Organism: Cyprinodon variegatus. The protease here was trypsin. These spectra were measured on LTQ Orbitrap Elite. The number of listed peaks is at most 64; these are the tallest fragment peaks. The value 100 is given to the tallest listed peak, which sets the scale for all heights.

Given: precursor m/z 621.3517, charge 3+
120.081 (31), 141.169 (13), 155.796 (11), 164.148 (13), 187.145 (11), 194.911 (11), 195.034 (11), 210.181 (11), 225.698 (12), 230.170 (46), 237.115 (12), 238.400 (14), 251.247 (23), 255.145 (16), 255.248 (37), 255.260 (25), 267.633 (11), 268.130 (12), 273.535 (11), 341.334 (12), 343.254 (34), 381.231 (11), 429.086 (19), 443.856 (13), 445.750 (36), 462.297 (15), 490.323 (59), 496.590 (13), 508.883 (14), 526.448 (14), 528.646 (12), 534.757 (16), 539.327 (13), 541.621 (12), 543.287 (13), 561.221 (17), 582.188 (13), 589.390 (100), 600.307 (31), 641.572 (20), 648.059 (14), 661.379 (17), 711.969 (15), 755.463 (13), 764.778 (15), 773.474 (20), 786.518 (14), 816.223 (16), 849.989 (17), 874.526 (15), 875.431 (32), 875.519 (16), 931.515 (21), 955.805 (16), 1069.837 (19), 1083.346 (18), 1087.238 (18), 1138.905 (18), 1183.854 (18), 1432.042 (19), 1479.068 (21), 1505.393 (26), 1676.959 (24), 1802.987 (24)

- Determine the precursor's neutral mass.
  Subtract 1.00728 from the m/z and multiply the result by 3: 1861.033 Da.

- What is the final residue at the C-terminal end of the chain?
  Arginine, symbol R.

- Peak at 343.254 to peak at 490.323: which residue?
  Here the gap is 147.069, a match for phenylalanine (F) with its residue mass of 147.068.

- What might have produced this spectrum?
  (+229.16)-LFVPSTIGAFGPSSPR (99%)

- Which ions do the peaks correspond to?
  immonium F 120.081
intact tag 230.170
y2-NH3 255.145
b1 343.254
b2 490.323
y5 543.287
b3 589.390
y6 600.307
b5-H2O 755.463
b5 773.474
b6 874.526
y9 875.431
parent 2+ 931.515

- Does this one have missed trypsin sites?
  Zero missed sites.

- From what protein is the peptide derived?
  L-threonine 3-dehydrogenase, mitochondrial (A0A3Q2DCX5), residues 168 to 183; the same sequence is also encoded elsewhere (other genes: 2).

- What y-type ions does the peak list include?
  y5, y6 and y9.

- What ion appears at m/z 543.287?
  It is y5 at m/z 543.287: the last 5 residues (PSSPR), charge 1+.